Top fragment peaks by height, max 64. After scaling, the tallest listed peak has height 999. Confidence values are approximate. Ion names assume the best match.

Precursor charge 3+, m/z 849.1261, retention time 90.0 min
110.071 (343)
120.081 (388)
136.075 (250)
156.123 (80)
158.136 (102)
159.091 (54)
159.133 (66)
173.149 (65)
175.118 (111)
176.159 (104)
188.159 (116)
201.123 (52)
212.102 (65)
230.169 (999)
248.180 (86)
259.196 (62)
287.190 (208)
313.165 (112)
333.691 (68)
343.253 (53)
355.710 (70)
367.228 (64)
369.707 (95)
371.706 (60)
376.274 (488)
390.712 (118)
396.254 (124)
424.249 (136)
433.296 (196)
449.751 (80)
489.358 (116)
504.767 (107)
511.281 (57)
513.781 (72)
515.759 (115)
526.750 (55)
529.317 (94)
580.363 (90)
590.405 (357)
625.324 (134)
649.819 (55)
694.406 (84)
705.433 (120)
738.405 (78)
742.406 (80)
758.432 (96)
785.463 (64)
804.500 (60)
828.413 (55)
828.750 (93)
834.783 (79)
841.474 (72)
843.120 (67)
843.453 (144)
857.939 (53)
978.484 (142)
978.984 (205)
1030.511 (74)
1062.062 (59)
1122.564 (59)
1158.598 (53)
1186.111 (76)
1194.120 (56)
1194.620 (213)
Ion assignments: none
Proposed sequence: none found

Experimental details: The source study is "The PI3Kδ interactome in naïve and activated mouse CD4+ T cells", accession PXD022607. Sample from Mus musculus. The sample: material: CD4+ T cell blasts; extract: streptavidin affinity purification; mixed: p110δ-AviTag vs control pull-down, unstimulated vs TCR-stimulated. Proteins were subjected to digestion with trypsin. Data were collected with HCD fragmentation on Q Exactive Plus.